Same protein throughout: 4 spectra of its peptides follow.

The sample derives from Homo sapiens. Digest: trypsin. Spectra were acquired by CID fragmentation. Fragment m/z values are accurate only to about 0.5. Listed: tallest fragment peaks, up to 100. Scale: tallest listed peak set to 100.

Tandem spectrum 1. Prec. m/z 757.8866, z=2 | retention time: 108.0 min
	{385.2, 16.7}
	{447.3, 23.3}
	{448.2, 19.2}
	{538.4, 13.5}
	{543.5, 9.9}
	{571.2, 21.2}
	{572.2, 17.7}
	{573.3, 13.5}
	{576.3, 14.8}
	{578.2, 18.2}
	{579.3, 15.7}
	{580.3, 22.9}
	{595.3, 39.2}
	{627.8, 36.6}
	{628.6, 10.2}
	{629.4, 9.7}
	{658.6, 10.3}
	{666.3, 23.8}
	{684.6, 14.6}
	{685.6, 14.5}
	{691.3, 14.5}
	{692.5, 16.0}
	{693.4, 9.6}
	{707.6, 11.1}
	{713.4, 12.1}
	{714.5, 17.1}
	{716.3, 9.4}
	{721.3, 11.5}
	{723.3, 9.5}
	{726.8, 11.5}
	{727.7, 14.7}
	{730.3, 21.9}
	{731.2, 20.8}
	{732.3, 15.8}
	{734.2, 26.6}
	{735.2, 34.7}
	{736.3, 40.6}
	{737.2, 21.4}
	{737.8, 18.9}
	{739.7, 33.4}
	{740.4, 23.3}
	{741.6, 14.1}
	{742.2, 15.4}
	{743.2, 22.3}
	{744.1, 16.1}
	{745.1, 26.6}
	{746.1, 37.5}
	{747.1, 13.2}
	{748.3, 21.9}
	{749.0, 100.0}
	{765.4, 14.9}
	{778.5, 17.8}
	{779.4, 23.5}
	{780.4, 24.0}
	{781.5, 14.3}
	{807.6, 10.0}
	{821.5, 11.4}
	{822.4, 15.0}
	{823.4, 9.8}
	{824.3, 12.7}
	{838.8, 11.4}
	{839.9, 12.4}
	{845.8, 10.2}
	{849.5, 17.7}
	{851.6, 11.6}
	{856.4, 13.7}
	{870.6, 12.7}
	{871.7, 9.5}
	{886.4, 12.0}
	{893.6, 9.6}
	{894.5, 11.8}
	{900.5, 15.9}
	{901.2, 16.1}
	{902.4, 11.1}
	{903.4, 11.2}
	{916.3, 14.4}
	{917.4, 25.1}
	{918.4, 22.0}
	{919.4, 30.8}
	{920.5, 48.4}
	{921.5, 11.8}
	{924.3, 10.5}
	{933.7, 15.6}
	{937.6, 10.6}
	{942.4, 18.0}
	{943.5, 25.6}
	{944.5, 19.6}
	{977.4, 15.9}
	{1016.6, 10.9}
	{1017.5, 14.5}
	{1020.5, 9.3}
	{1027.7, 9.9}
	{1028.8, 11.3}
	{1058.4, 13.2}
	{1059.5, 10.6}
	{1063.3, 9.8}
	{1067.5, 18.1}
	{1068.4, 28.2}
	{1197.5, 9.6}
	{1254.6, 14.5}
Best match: IFWSSEVAGSLYR
How sure: confident, 99%
Fragment matches: b3 at 447.3 | y4 at 538.4 | y5-NH3 at 578.2 | y5 at 595.3 | y11++ at 627.8 | y6 at 666.3 | precursor-H2O++ at 749.0 | y7 at 765.4 | b7 at 849.5 | y8 at 894.5 | b8 at 920.5 | b8 13C at 921.5 | b9 at 977.4 | y10 at 1068.4 | y11 at 1254.6

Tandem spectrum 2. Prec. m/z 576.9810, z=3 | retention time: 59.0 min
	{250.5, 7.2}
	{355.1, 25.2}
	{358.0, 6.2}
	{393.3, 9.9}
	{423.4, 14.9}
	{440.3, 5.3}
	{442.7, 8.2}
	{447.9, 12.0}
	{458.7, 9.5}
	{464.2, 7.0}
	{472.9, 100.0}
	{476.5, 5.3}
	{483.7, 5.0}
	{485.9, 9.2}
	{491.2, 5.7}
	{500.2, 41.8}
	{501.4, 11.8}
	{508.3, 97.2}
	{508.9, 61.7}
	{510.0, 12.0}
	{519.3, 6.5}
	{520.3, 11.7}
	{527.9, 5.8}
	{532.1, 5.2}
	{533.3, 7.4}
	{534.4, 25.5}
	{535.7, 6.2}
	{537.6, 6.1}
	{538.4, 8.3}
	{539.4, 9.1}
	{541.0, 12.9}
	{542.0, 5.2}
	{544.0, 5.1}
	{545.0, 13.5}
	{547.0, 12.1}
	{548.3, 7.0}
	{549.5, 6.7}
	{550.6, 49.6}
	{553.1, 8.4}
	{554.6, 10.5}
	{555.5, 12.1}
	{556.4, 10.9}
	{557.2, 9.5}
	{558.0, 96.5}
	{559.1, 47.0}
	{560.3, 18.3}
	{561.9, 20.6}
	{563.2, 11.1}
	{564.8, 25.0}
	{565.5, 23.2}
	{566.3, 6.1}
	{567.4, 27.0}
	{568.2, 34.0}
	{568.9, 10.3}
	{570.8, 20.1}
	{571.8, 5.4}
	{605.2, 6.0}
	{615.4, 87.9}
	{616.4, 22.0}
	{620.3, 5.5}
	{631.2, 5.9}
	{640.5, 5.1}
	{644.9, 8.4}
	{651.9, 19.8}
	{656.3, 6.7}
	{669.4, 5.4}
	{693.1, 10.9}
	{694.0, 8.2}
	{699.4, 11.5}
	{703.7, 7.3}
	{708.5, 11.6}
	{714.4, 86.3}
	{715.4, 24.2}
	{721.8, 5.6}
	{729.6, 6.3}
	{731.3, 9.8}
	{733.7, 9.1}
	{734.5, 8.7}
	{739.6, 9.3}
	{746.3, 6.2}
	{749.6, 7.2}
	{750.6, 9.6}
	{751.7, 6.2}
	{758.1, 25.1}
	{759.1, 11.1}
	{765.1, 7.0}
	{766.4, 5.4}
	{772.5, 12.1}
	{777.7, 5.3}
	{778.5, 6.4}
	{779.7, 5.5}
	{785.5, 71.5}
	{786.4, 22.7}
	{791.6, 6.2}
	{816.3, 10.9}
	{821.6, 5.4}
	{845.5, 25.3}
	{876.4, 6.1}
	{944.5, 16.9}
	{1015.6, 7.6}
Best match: SALKYPANVAVDPVER
How sure: confident, 99%
Fragment matches: y7++ at 393.3 | b8++ at 423.4 | b9++ at 472.9 | y9++ or y4 at 500.2 | b10++ at 508.3 | b11++ at 558.0 | y5 at 615.4 | y5 13C at 616.4 | y6 at 714.4 | y6 13C at 715.4 | y13++ at 729.6 | y7 at 785.5 | y7 13C at 786.4 | y15++ at 821.6 | b8 at 845.5 | b9 at 944.5 | b10 at 1015.6

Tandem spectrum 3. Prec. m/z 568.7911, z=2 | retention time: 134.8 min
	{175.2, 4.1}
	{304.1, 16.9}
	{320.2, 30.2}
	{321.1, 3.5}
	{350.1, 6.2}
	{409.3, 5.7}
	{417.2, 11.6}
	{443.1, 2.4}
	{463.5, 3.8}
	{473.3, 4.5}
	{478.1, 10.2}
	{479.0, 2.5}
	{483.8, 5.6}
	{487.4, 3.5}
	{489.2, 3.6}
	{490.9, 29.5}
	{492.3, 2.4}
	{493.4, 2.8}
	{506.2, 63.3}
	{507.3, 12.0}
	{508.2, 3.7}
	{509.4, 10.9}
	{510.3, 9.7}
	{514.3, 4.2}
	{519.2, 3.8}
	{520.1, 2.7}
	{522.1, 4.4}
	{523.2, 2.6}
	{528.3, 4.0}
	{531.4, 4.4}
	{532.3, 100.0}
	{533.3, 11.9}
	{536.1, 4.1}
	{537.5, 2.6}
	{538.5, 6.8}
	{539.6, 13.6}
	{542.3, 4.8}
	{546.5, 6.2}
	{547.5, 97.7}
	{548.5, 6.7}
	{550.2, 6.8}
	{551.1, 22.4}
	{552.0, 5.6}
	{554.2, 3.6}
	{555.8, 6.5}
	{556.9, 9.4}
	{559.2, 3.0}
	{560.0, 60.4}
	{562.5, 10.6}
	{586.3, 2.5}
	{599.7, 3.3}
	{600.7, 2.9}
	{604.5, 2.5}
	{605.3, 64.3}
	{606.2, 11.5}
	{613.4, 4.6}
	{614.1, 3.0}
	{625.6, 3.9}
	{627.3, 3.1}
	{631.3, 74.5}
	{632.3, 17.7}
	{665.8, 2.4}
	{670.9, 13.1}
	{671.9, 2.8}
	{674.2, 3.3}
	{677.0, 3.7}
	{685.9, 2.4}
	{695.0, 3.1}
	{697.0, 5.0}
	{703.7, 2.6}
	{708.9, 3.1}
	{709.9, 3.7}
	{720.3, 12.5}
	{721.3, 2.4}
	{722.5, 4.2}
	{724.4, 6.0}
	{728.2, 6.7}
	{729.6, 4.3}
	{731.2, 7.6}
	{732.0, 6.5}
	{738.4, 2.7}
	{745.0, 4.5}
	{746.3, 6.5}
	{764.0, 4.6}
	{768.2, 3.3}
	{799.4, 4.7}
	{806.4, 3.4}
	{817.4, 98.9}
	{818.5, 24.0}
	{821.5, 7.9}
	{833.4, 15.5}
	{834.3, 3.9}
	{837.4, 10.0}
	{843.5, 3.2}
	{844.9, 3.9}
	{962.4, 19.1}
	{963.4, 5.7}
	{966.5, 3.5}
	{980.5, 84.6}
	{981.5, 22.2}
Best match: [Carbamyl]-IYWVDLER
How sure: fairly confident, 90%
Fragment matches: y1 at 175.2 | y2 at 304.1 | b2 at 320.2 | y3 at 417.2 | a3 at 478.1 | y7++ at 490.9 | b3 at 506.2 | b3 13C at 507.3 | y4-H2O at 514.3 | y4 at 532.3 | y4 13C at 533.3 | precursor-H2O++ at 560.0 | b4 at 605.3 | b4 13C at 606.2 | y5-H2O at 613.4 | y5 at 631.3 | y5 13C at 632.3 | b5 at 720.3 | b5 13C at 721.3 | y6-H2O at 799.4 | y6 at 817.4 | y6 13C at 818.5 | b6 at 833.4 | b6 13C at 834.3 | b7 at 962.4 | y7 at 980.5 | y7 13C at 981.5

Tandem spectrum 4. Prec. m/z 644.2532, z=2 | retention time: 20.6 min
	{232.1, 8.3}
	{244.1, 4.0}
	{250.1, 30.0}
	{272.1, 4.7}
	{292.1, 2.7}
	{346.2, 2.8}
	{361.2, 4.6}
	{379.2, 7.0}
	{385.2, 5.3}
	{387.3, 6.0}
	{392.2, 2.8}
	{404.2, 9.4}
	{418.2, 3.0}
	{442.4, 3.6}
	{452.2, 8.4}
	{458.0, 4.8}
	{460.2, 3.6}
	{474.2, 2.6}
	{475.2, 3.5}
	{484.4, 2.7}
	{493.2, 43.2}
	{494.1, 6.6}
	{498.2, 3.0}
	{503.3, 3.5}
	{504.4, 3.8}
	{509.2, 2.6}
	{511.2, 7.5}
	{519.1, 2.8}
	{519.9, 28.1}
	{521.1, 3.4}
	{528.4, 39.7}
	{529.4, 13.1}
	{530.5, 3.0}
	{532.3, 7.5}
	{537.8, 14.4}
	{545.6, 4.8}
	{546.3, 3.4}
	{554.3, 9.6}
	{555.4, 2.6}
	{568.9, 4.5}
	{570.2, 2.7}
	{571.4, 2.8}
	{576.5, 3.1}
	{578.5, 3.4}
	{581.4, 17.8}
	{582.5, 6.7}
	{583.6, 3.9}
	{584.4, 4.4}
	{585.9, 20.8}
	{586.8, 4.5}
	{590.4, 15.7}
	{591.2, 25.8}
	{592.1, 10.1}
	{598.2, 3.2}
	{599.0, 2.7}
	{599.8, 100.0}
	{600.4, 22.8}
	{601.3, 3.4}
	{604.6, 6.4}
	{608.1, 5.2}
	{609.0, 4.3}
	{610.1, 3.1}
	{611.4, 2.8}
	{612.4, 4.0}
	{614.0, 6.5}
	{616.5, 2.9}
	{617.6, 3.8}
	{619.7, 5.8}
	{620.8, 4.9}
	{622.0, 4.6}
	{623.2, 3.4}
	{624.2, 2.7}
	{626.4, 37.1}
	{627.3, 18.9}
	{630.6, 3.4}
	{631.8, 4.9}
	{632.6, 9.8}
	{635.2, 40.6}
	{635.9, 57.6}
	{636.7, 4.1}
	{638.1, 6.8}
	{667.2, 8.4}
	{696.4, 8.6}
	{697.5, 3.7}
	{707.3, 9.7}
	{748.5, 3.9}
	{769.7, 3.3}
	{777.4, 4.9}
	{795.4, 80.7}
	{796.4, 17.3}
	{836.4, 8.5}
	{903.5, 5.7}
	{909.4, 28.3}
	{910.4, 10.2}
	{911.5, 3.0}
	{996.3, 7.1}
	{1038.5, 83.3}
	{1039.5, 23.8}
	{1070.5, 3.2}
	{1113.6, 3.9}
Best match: KYC[Carbamidomethyl]EDVNEC[Carbamidomethyl]A
How sure: confident, 99%
Fragment matches: y2-H2O at 232.1 | y2 at 250.1 | b2 at 292.1 | y3-H2O at 361.2 | y3 at 379.2 | b3 at 452.2 | y4-H2O at 475.2 | y4 at 493.2 | y4 13C at 494.1 | b8++ at 519.9 | b4 at 581.4 | b4 13C at 582.5 | b9++ at 599.8 | precursor-H2O++ at 635.2 | b5 at 696.4 | b5 13C at 697.5 | y6 at 707.3 | b6-H2O at 777.4 | b6 at 795.4 | b6 13C at 796.4 | y7 at 836.4 | b7 at 909.4 | b7 13C at 910.4 | y8 at 996.3 | b8 at 1038.5 | b8 13C at 1039.5

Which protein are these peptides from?
Pro-epidermal growth factor (EGF, P01133).

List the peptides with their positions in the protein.
IYWVDLER (88-95), SALKYPANVAVDPVER (155-170), IFWSSEVAGSLYR (172-184), KYCEDVNECA (352-361).

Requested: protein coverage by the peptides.
47 out of 1207 residues (4%).